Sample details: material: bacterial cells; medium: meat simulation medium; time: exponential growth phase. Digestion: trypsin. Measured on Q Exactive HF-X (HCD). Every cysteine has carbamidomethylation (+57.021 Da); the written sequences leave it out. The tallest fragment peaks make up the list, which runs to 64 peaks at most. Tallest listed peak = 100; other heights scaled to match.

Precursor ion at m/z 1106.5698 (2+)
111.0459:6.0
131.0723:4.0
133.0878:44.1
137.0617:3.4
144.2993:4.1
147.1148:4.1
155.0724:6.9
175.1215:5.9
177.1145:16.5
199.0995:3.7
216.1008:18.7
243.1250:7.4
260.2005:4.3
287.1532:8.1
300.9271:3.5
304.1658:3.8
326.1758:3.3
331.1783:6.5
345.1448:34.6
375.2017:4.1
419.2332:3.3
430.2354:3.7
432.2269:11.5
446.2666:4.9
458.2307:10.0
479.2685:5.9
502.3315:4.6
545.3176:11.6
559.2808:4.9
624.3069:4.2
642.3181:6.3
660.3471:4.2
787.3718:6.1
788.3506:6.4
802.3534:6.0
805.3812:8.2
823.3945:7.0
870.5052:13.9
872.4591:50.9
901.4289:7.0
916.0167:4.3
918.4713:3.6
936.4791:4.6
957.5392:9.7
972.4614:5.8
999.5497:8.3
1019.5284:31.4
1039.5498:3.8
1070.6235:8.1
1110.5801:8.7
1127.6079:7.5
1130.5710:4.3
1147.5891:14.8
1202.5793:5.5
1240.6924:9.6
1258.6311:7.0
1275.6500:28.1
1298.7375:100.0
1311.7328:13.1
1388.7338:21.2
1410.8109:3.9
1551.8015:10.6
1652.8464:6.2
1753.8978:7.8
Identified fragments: 147.1148 -> y1 +K, 260.2005 -> y2 +I, 446.2666 -> y4 +AD, 870.5052 -> y8, 999.5497 -> y9 +E, 1127.6079 -> y10 +Q, 1240.6924 -> y11 +I, 1311.7328 -> y12 +A, 1410.8109 -> y13 +V, 802.3534 -> b7, 901.4289 -> b8 +V, 972.4614 -> b9 +A, 1110.5801 -> y10-17
Best match: AIEETEEVAIQEPIDVADIK
Chance of being right: 90%
Theoretical neutral mass: 2211.1158 Da
Precursor mass error: +4.2 ppm
Explained intensity: 14%
Bond coverage: 9 of 19
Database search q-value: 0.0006
Organism: Carnobacterium divergens